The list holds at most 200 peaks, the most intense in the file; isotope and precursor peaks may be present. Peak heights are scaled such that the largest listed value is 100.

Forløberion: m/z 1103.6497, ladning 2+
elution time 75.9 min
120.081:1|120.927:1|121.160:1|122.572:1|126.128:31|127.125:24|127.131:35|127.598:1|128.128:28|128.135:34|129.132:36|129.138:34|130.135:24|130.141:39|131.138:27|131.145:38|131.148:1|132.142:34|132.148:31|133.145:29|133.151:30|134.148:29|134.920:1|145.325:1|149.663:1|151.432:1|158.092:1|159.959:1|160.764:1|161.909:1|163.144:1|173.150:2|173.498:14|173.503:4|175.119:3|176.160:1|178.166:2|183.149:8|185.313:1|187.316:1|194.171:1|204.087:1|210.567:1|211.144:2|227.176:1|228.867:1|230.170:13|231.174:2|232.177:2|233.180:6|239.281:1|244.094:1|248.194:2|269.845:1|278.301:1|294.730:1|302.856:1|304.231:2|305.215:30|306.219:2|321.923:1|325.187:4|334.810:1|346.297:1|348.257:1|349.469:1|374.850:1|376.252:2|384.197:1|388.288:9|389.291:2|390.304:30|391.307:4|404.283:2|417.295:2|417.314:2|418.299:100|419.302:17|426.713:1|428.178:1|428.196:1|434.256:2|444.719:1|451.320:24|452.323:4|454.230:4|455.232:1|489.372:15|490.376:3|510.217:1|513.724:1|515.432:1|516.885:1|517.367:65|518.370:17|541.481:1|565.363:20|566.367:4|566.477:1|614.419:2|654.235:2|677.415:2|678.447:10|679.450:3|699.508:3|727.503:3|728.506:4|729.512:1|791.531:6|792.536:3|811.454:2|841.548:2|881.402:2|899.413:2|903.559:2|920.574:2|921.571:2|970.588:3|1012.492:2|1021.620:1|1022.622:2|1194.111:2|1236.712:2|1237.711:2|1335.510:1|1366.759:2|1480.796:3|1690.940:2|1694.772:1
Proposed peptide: [TMTpro]-LVPINEGGTTELLNK[TMTpro], probability 0.99
Mods: a TMTpro tag on the N-terminus and a TMTpro tag on K15; Backbone bonds with an ion: 12 of 14; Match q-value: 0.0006
Peak identities:
m/z 126.128: tag reporter
m/z 127.125: tag reporter
m/z 127.131: tag reporter
m/z 128.128: tag reporter
m/z 128.135: tag reporter
m/z 129.132: tag reporter
m/z 129.138: tag reporter
m/z 130.135: tag reporter
m/z 130.141: tag reporter
m/z 131.138: tag reporter
m/z 131.145: tag reporter
m/z 131.148: tag reporter
m/z 132.142: tag reporter
m/z 132.148: tag reporter
m/z 133.145: tag reporter
m/z 133.151: tag reporter
m/z 134.148: tag reporter
m/z 183.149: internal PI-CO
m/z 211.144: internal PI
m/z 227.176: internal LL
m/z 244.094: internal NE
m/z 305.215: whole tag
m/z 306.219: whole tag iso1
m/z 325.187: internal PIN
m/z 390.304: a(1)
m/z 391.307: a(1) iso1
m/z 418.299: b(1)
m/z 419.302: b(1) iso1
m/z 451.320: y(1)
m/z 452.323: y(1) iso1
m/z 454.230: internal PINE
m/z 455.232: internal PINE iso1
m/z 489.372: a(2)
m/z 490.376: a(2) iso1
m/z 517.367: b(2)
m/z 518.370: b(2) iso1
m/z 565.363: y(2)
m/z 566.367: y(2) iso1
m/z 614.419: b(3)
m/z 678.447: y(3)
m/z 679.450: y(3) iso1
m/z 699.508: a(4)
m/z 727.503: b(4)
m/z 791.531: y(4)
m/z 792.536: y(4) iso1
m/z 841.548: b(5)
m/z 920.574: y(5)
m/z 921.571: y(5) iso1
m/z 970.588: b(6)
m/z 1021.620: y(6)
m/z 1236.712: y(9)
m/z 1237.711: y(9) iso1

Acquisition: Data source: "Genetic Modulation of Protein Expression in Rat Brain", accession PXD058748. Biological source: Rattus norvegicus. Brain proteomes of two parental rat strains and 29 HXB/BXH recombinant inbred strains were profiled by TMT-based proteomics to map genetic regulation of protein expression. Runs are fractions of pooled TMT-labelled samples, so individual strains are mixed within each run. Proteolytic enzyme: trypsin. The mass spectrometer used was Orbitrap Fusion, with HCD as the fragmentation method.